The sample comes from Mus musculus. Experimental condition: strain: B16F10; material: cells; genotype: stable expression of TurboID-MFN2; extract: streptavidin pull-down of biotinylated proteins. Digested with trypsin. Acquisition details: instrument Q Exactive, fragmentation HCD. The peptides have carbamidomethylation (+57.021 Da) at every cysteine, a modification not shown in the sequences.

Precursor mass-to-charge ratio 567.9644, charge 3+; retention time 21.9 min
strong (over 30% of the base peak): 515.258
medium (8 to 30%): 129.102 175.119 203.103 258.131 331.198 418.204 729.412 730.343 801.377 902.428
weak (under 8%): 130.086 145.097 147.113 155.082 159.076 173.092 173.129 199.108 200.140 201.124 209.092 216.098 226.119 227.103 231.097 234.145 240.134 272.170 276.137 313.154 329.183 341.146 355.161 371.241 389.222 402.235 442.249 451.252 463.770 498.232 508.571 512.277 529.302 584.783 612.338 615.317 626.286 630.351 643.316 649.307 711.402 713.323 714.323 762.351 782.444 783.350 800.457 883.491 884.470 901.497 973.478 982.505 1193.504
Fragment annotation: 175.12 y(1) +R, 418.20 y(4) +GAD, 515.26 y(5) +P, 258.13 y(5)^2+, 643.32 y(6) +Q, 730.34 y(7) +S, 801.38 y(8) +A, 902.43 y(9) +T, 973.48 y(10) +A, 200.14 b(2) +AK, 329.18 b(3) +E, 529.30 b(5) +SL, 630.35 b(6) +T, 729.41 b(7) +V, 800.46 b(8) +A, 901.50 b(9) +T, 451.25 b(9)^2+, 498.23 y(5)-17, 626.29 y(6)-17, 313.15 y(6)-18^2+, 713.32 y(7)-17, 512.28 b(5)-17, 612.34 b(6)-18, 711.40 b(7)-18, 782.44 b(8)-18, 883.49 b(9)-18, 884.47 b(9)-17, 442.25 b(9)-18^2+, 145.10 internal-AT-28, 155.08 internal-PG, 159.08 internal-AS, 173.09 internal-AT, 173.13 internal-SL-28, 201.12 internal-SL, 216.10 internal-SQ, 226.12 internal-QP, 341.15 internal-PGAD
Candidate sequences: {"AKESLTVATASQPGADR": 0.98}
PTMs: none; Molecular formula: C70H120N22O27; Precursor mass error: +1.2 ppm; Bonds covered: 12 of 16; From protein: E3 ubiquitin-protein ligase RBBP6 (Rbbp6, P97868); Neutral mass: 1700.871 Da; Stretches of unproven order: A1-K2, S4-L5, G14-D16